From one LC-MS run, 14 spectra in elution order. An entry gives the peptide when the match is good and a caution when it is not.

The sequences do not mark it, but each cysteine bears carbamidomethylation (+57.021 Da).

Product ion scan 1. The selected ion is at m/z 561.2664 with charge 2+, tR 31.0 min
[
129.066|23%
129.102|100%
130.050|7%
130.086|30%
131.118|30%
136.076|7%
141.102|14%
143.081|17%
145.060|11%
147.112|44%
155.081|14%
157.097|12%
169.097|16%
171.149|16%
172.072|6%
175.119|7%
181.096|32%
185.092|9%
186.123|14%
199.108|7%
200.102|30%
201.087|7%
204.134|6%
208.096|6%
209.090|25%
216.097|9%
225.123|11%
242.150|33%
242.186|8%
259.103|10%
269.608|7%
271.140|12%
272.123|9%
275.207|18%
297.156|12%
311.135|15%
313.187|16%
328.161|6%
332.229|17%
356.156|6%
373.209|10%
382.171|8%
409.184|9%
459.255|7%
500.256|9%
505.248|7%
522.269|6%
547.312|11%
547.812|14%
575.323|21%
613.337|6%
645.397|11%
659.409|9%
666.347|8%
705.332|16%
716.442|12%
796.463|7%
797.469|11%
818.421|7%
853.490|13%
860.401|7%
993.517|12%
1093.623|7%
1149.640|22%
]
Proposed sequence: no confident match

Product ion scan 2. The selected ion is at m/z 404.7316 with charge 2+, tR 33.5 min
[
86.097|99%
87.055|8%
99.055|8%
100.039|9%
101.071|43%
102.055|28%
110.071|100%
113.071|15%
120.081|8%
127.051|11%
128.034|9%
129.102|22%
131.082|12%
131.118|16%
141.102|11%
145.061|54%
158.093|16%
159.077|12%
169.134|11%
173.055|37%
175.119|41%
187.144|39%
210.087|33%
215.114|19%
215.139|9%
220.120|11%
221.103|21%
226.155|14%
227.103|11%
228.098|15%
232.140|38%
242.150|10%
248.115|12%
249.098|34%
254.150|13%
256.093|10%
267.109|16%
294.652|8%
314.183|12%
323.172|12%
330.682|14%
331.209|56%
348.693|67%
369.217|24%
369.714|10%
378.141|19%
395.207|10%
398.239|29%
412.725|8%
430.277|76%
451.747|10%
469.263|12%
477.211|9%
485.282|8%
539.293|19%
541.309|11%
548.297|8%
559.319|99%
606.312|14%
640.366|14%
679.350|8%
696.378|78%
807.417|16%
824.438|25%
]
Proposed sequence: APEIPGPK (prob. 60%)
Fragment assignments:
[
86.097|99% [Imm-L/I]
87.055|8% [?]
99.055|8% [?]
100.039|9% [?]
101.071|43% [?]
102.055|28% [Imm-E]
110.071|100% [?]
113.071|15% [?]
120.081|8% [?]
127.051|11% [?]
128.034|9% [?]
129.102|22% [y1-H2O]
131.082|12% [?]
131.118|16% [?]
141.102|11% [a2]
145.061|54% [?]
158.093|16% [?]
159.077|12% [?]
169.134|11% [?]
173.055|37% [?]
175.119|41% [?]
187.144|39% [?]
210.087|33% [?]
215.114|19% [?]
215.139|9% [?]
220.120|11% [?]
221.103|21% [?]
226.155|14% [y2-H2O]
227.103|11% [?]
228.098|15% [?]
232.140|38% [?]
242.150|10% [?]
248.115|12% [?]
249.098|34% [?]
254.150|13% [?]
256.093|10% [?]
267.109|16% [?]
294.652|8% [?]
314.183|12% [?]
323.172|12% [?]
330.682|14% [?]
331.209|56% [?]
348.693|67% [?]
369.217|24% [y7²⁺]
369.714|10% [?]
378.141|19% [?]
395.207|10% [?]
398.239|29% [y4]
412.725|8% [?]
430.277|76% [?]
451.747|10% [?]
469.263|12% [?]
477.211|9% [?]
485.282|8% [?]
539.293|19% [?]
541.309|11% [?]
548.297|8% [?]
559.319|99% [?]
606.312|14% [?]
640.366|14% [y6]
679.350|8% [?]
696.378|78% [?]
807.417|16% [?]
824.438|25% [?]
]

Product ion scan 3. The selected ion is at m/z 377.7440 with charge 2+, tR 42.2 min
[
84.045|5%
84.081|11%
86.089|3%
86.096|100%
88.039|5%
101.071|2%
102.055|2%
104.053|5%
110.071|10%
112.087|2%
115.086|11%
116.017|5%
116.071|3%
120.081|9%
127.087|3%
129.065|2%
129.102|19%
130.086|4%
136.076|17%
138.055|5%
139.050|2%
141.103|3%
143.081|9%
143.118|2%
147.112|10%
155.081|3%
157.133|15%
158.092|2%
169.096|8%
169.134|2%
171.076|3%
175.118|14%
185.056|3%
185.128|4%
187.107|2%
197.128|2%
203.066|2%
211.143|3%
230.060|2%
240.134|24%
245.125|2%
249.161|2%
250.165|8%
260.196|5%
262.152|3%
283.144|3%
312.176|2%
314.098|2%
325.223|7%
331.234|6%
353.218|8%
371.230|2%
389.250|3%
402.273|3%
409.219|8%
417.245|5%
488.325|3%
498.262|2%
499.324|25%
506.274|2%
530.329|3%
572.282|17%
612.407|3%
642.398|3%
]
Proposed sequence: AAIPAALK (prob. 90%)
Fragment assignments:
[
84.045|5% [?]
84.081|11% [Imm-K-NH3]
86.089|3% [?]
86.096|100% [Imm-L/I]
88.039|5% [?]
101.071|2% [?]
102.055|2% [?]
104.053|5% [?]
110.071|10% [?]
112.087|2% [?]
115.086|11% [a2]
116.017|5% [?]
116.071|3% [?]
120.081|9% [?]
127.087|3% [?]
129.065|2% [?]
129.102|19% [y1-H2O]
130.086|4% [y1-NH3]
136.076|17% [?]
138.055|5% [?]
139.050|2% [?]
141.103|3% [internal PA-CO]
143.081|9% [b2]
143.118|2% [?]
147.112|10% [y1]
155.081|3% [?]
157.133|15% [internal AI-CO]
158.092|2% [?]
169.096|8% [internal PA]
169.134|2% [?]
171.076|3% [?]
175.118|14% [?]
185.056|3% [?]
185.128|4% [internal AI]
187.107|2% [?]
197.128|2% [?]
203.066|2% [?]
211.143|3% [internal IP]
230.060|2% [?]
240.134|24% [internal PAA]
245.125|2% [?]
249.161|2% [?]
250.165|8% [y5²⁺]
260.196|5% [y2]
262.152|3% [?]
283.144|3% [?]
312.176|2% [?]
314.098|2% [?]
325.223|7% [a4]
331.234|6% [y3]
353.218|8% [b4]
371.230|2% [?]
389.250|3% [?]
402.273|3% [y4]
409.219|8% [?]
417.245|5% [?]
488.325|3% [?]
498.262|2% [?]
499.324|25% [y5]
506.274|2% [?]
530.329|3% [?]
572.282|17% [?]
612.407|3% [y6]
642.398|3% [?]
]

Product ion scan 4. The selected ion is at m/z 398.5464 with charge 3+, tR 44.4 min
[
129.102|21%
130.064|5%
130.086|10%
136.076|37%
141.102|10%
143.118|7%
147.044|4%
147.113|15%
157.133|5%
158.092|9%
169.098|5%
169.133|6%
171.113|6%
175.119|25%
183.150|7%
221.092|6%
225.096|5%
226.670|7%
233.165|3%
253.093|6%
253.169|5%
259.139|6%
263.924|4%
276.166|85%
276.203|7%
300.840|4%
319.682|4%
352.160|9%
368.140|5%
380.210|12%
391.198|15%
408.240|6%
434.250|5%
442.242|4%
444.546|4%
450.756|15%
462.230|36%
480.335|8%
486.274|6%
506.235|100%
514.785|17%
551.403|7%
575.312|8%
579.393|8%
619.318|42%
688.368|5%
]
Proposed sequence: RYADLIADTR (prob. 95%)
Fragment assignments:
[
129.102|21% [?]
130.064|5% [?]
130.086|10% [?]
136.076|37% [Imm-Y]
141.102|10% [?]
143.118|7% [?]
147.044|4% [?]
147.113|15% [?]
157.133|5% [?]
158.092|9% [y1-NH3]
169.098|5% [?]
169.133|6% [?]
171.113|6% [?]
175.119|25% [y1]
183.150|7% [?]
221.092|6% [?]
225.096|5% [?]
226.670|7% [?]
233.165|3% [?]
253.093|6% [?]
253.169|5% [?]
259.139|6% [y2-NH3]
263.924|4% [?]
276.166|85% [y2]
276.203|7% [?]
300.840|4% [?]
319.682|4% [?]
352.160|9% [?]
368.140|5% [?]
380.210|12% [?]
391.198|15% [?]
408.240|6% [?]
434.250|5% [?]
442.242|4% [?]
444.546|4% [?]
450.756|15% [?]
462.230|36% [y4]
480.335|8% [?]
486.274|6% [?]
506.235|100% [b4]
514.785|17% [?]
551.403|7% [?]
575.312|8% [y5]
579.393|8% [?]
619.318|42% [b5]
688.368|5% [?]
]

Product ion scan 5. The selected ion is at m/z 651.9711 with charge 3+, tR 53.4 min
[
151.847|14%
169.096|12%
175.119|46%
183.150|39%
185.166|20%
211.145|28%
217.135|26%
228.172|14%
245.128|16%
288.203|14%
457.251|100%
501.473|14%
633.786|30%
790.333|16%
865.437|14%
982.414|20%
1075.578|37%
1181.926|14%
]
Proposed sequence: LPFNTDGGGLCNNHPANR (prob. 90%)
Fragment assignments:
[
151.847|14% [?]
169.096|12% [internal PA]
175.119|46% [y1]
183.150|39% [a2]
185.166|20% [?]
211.145|28% [b2]
217.135|26% [internal PF-CO]
228.172|14% [?]
245.128|16% [internal PF]
288.203|14% [?]
457.251|100% [y4]
501.473|14% [?]
633.786|30% [y12²⁺]
790.333|16% [y15-NH3²⁺]
865.437|14% [?]
982.414|20% [y8]
1075.578|37% [?]
1181.926|14% [?]
]

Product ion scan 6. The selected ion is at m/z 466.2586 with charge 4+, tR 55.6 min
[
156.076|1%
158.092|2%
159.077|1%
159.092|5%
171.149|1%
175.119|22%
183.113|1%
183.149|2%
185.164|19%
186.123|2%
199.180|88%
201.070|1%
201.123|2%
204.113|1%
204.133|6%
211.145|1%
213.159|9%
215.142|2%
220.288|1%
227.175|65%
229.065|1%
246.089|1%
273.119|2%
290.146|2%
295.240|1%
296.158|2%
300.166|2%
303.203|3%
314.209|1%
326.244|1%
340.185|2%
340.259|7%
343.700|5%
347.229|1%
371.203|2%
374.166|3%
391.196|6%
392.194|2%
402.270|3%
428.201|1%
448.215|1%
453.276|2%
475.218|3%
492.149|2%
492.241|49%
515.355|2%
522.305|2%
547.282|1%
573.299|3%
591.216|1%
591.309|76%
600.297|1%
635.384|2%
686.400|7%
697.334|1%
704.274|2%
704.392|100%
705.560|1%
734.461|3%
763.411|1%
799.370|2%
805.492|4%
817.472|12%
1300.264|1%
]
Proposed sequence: unknown
Seems to contain ions of: LLIVTTDR (2+, m/z 465.78): y1 175.119, b2 227.175, y2 290.146, b3 340.259, y3 391.196, y4 492.241, y5 591.309, y6 704.392, y7 817.472

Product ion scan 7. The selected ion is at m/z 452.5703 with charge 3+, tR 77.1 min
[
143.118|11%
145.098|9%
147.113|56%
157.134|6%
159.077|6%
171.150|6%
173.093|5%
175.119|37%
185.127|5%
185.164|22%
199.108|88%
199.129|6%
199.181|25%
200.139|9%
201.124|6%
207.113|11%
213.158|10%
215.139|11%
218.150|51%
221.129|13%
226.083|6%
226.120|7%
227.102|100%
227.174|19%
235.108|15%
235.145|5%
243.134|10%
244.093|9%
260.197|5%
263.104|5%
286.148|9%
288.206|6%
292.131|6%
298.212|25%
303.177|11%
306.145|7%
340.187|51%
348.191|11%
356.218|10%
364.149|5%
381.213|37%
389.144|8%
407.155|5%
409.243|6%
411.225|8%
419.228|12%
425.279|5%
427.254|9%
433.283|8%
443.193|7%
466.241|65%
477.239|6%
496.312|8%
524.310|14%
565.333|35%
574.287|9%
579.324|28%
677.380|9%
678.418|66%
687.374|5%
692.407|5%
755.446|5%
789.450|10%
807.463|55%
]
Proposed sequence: ENYVGTLIYQR (prob. 95%)
Fragment assignments:
[
143.118|11% [?]
145.098|9% [?]
147.113|56% [?]
157.134|6% [?]
159.077|6% [?]
171.150|6% [?]
173.093|5% [?]
175.119|37% [y1]
185.127|5% [?]
185.164|22% [?]
199.108|88% [?]
199.129|6% [?]
199.181|25% [?]
200.139|9% [?]
201.124|6% [?]
207.113|11% [?]
213.158|10% [?]
215.139|11% [?]
218.150|51% [?]
221.129|13% [?]
226.083|6% [b2-H2O]
226.120|7% [?]
227.102|100% [?]
227.174|19% [?]
235.108|15% [?]
235.145|5% [?]
243.134|10% [?]
244.093|9% [b2]
260.197|5% [?]
263.104|5% [?]
286.148|9% [y2-NH3]
288.206|6% [?]
292.131|6% [?]
298.212|25% [?]
303.177|11% [y2]
306.145|7% [?]
340.187|51% [?]
348.191|11% [?]
356.218|10% [?]
364.149|5% [?]
381.213|37% [?]
389.144|8% [b3-H2O]
407.155|5% [b3]
409.243|6% [?]
411.225|8% [?]
419.228|12% [?]
425.279|5% [?]
427.254|9% [?]
433.283|8% [?]
443.193|7% [?]
466.241|65% [y3]
477.239|6% [?]
496.312|8% [?]
524.310|14% [?]
565.333|35% [?]
574.287|9% [?]
579.324|28% [y4]
677.380|9% [?]
678.418|66% [?]
687.374|5% [?]
692.407|5% [y5]
755.446|5% [?]
789.450|10% [?]
807.463|55% [?]
]

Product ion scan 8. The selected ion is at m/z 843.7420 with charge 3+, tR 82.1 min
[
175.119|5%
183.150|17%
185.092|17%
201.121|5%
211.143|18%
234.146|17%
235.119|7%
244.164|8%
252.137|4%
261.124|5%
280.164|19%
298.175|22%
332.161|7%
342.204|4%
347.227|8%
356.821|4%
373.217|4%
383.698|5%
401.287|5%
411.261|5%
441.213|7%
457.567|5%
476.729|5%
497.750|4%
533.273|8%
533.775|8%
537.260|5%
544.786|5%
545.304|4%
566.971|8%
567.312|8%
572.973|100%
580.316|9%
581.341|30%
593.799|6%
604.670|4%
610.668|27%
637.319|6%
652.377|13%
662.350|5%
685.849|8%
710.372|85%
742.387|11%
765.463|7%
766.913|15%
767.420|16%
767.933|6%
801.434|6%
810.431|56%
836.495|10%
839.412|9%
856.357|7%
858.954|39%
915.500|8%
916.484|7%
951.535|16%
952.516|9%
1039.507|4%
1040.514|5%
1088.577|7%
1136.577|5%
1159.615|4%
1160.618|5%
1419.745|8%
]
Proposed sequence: no reliable match

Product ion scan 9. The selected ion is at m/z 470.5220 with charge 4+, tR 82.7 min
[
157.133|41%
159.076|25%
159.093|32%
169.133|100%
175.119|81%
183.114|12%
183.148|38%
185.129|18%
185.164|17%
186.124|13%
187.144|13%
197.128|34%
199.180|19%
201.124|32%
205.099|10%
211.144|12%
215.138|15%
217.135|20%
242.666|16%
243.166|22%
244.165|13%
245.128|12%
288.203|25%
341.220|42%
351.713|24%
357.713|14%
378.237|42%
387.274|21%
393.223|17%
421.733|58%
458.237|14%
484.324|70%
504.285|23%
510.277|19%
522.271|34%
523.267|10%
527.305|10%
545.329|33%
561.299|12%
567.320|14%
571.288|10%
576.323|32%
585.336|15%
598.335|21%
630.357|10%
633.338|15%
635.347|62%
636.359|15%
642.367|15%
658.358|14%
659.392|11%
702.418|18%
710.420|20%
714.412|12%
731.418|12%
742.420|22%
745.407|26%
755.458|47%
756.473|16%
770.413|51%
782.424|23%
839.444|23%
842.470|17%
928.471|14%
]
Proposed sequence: ELREETGLKLPEPVLR (prob. 85%)
Fragment assignments:
[
157.133|41% [?]
159.076|25% [?]
159.093|32% [?]
169.133|100% [?]
175.119|81% [y1]
183.114|12% [?]
183.148|38% [?]
185.129|18% [?]
185.164|17% [?]
186.124|13% [?]
187.144|13% [?]
197.128|34% [?]
199.180|19% [?]
201.124|32% [?]
205.099|10% [?]
211.144|12% [?]
215.138|15% [a2]
217.135|20% [?]
242.666|16% [y4²⁺]
243.166|22% [?]
244.165|13% [?]
245.128|12% [?]
288.203|25% [y2]
341.220|42% [?]
351.713|24% [?]
357.713|14% [?]
378.237|42% [?]
387.274|21% [y3]
393.223|17% [?]
421.733|58% [?]
458.237|14% [?]
484.324|70% [y4]
504.285|23% [?]
510.277|19% [?]
522.271|34% [?]
523.267|10% [?]
527.305|10% [?]
545.329|33% [?]
561.299|12% [?]
567.320|14% [?]
571.288|10% [?]
576.323|32% [b10-H2O²⁺]
585.336|15% [b10²⁺]
598.335|21% [?]
630.357|10% [?]
633.338|15% [?]
635.347|62% [?]
636.359|15% [?]
642.367|15% [?]
658.358|14% [?]
659.392|11% [?]
702.418|18% [?]
710.420|20% [y6]
714.412|12% [?]
731.418|12% [?]
742.420|22% [?]
745.407|26% [?]
755.458|47% [?]
756.473|16% [?]
770.413|51% [?]
782.424|23% [?]
839.444|23% [?]
842.470|17% [?]
928.471|14% [b8]
]

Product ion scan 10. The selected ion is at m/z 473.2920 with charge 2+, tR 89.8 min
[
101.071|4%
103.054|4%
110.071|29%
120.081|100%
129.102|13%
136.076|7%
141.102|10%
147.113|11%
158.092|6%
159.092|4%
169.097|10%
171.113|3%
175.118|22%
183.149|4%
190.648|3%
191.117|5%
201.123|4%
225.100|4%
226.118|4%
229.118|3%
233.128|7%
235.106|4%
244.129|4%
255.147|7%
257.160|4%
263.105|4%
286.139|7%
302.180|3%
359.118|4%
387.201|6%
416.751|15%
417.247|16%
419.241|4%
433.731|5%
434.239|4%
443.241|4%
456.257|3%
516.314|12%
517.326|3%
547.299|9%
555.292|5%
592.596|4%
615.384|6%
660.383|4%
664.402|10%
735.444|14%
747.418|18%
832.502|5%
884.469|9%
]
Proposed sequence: IPAFASVLK (prob. 85%)
Fragment assignments:
[
101.071|4% [?]
103.054|4% [?]
110.071|29% [?]
120.081|100% [Imm-F]
129.102|13% [y1-H2O]
136.076|7% [?]
141.102|10% [?]
147.113|11% [y1]
158.092|6% [?]
159.092|4% [?]
169.097|10% [?]
171.113|3% [?]
175.118|22% [?]
183.149|4% [a2]
190.648|3% [?]
191.117|5% [?]
201.123|4% [?]
225.100|4% [?]
226.118|4% [?]
229.118|3% [?]
233.128|7% [?]
235.106|4% [?]
244.129|4% [?]
255.147|7% [?]
257.160|4% [?]
263.105|4% [?]
286.139|7% [?]
302.180|3% [?]
359.118|4% [?]
387.201|6% [internal PAFA]
416.751|15% [y8²⁺]
417.247|16% [?]
419.241|4% [?]
433.731|5% [?]
434.239|4% [?]
443.241|4% [?]
456.257|3% [?]
516.314|12% [?]
517.326|3% [y5]
547.299|9% [?]
555.292|5% [?]
592.596|4% [?]
615.384|6% [?]
660.383|4% [?]
664.402|10% [y6]
735.444|14% [y7]
747.418|18% [?]
832.502|5% [y8]
884.469|9% [?]
]

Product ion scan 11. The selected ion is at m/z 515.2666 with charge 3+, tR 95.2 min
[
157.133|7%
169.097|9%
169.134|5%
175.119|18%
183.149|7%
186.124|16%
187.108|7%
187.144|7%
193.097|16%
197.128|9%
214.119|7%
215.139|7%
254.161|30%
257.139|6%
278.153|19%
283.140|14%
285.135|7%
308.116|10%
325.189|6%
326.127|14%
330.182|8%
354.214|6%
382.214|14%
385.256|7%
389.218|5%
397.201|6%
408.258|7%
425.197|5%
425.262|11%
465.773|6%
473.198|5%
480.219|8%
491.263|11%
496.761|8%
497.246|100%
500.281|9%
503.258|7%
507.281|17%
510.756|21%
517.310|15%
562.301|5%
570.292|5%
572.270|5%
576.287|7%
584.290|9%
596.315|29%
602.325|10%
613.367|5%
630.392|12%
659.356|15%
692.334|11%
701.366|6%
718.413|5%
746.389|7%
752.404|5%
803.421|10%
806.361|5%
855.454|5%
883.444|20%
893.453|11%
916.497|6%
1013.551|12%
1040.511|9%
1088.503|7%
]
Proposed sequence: GANQIGFDQIDLPR (prob. 75%)
Fragment assignments:
[
157.133|7% [?]
169.097|9% [?]
169.134|5% [?]
175.119|18% [y1]
183.149|7% [?]
186.124|16% [?]
187.108|7% [?]
187.144|7% [?]
193.097|16% [?]
197.128|9% [?]
214.119|7% [?]
215.139|7% [?]
254.161|30% [?]
257.139|6% [?]
278.153|19% [?]
283.140|14% [?]
285.135|7% [?]
308.116|10% [?]
325.189|6% [?]
326.127|14% [?]
330.182|8% [?]
354.214|6% [?]
382.214|14% [?]
385.256|7% [y3]
389.218|5% [?]
397.201|6% [?]
408.258|7% [?]
425.197|5% [?]
425.262|11% [?]
465.773|6% [?]
473.198|5% [?]
480.219|8% [?]
491.263|11% [?]
496.761|8% [?]
497.246|100% [?]
500.281|9% [y4]
503.258|7% [?]
507.281|17% [?]
510.756|21% [?]
517.310|15% [?]
562.301|5% [?]
570.292|5% [?]
572.270|5% [?]
576.287|7% [?]
584.290|9% [?]
596.315|29% [?]
602.325|10% [?]
613.367|5% [y5]
630.392|12% [?]
659.356|15% [?]
692.334|11% [?]
701.366|6% [?]
718.413|5% [?]
746.389|7% [?]
752.404|5% [?]
803.421|10% [?]
806.361|5% [?]
855.454|5% [?]
883.444|20% [?]
893.453|11% [?]
916.497|6% [?]
1013.551|12% [?]
1040.511|9% [?]
1088.503|7% [?]
]
Probable second peptide in the scan: RPQDVVGMHFFSPANVMK (4+, m/z 515.76): b2 254.161, y2 278.153, y4 491.263, b4 497.246, y5 562.301, b5 596.315, y6 659.356, y7 746.389, b7 752.404, b8 883.444, y8 893.453

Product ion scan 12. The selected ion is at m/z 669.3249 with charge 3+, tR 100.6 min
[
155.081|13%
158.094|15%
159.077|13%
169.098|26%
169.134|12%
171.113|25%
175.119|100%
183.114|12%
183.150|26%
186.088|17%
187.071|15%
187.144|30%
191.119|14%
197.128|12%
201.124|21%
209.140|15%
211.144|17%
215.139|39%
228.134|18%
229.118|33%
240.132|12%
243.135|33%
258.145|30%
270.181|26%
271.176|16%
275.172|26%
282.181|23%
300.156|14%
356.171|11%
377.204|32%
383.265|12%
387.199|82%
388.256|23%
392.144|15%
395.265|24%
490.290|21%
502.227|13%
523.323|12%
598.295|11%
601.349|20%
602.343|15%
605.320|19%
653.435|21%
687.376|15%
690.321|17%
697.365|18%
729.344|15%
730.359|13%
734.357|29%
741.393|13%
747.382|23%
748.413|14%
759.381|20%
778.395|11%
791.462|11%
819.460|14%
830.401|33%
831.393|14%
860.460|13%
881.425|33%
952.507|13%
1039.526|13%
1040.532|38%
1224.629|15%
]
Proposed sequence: AVGDYFGQQPLTNLDPDR (prob. 90%)
Fragment assignments:
[
155.081|13% [?]
158.094|15% [y1-NH3]
159.077|13% [?]
169.098|26% [?]
169.134|12% [?]
171.113|25% [b2]
175.119|100% [y1]
183.114|12% [?]
183.150|26% [?]
186.088|17% [?]
187.071|15% [?]
187.144|30% [?]
191.119|14% [?]
197.128|12% [?]
201.124|21% [?]
209.140|15% [?]
211.144|17% [?]
215.139|39% [?]
228.134|18% [b3]
229.118|33% [?]
240.132|12% [?]
243.135|33% [?]
258.145|30% [?]
270.181|26% [?]
271.176|16% [?]
275.172|26% [?]
282.181|23% [?]
300.156|14% [?]
356.171|11% [y6-H2O²⁺]
377.204|32% [?]
383.265|12% [?]
387.199|82% [y3]
388.256|23% [?]
392.144|15% [?]
395.265|24% [?]
490.290|21% [?]
502.227|13% [y4]
523.323|12% [?]
598.295|11% [?]
601.349|20% [?]
602.343|15% [?]
605.320|19% [?]
653.435|21% [?]
687.376|15% [?]
690.321|17% [?]
697.365|18% [?]
729.344|15% [y6]
730.359|13% [?]
734.357|29% [?]
741.393|13% [?]
747.382|23% [?]
748.413|14% [?]
759.381|20% [?]
778.395|11% [?]
791.462|11% [?]
819.460|14% [?]
830.401|33% [y7]
831.393|14% [?]
860.460|13% [?]
881.425|33% [?]
952.507|13% [?]
1039.526|13% [?]
1040.532|38% [y9]
1224.629|15% [?]
]

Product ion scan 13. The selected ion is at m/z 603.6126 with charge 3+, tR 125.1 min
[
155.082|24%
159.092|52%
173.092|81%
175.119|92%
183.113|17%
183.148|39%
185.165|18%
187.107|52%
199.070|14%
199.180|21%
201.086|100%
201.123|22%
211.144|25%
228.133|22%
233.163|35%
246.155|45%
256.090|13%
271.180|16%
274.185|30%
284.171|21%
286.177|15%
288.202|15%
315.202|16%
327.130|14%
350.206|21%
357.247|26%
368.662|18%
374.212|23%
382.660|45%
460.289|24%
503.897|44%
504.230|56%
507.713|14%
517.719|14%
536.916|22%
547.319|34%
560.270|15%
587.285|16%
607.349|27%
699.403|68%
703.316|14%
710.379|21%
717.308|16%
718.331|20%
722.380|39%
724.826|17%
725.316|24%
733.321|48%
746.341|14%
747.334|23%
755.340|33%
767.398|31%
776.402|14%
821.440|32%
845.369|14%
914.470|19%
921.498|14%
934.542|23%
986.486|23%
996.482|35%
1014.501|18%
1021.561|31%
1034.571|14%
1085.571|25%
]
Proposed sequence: no reliable match

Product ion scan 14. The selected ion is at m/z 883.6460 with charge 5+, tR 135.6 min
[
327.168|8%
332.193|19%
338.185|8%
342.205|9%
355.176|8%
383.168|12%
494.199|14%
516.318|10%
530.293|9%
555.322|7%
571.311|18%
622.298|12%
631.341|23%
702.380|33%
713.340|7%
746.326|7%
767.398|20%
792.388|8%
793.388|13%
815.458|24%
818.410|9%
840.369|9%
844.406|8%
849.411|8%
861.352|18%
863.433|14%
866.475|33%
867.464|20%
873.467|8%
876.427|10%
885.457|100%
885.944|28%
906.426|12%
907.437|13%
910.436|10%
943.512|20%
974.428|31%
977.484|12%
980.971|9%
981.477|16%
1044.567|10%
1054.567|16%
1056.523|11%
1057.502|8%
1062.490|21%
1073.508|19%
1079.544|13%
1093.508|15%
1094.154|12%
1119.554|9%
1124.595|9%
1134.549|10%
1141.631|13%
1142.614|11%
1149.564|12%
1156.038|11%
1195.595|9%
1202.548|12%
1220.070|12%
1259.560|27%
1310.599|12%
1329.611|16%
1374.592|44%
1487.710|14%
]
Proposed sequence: no peptide assigned

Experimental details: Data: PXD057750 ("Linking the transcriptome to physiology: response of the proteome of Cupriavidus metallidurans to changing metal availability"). The sample under study is from Cupriavidus metallidurans CH34. Sample conditions: medium: Tris-buffered mineral salt medium with sodium gluconate. Digest: trypsin. Instrument used: Orbitrap Exploris 480. Fragmentation used: HCD.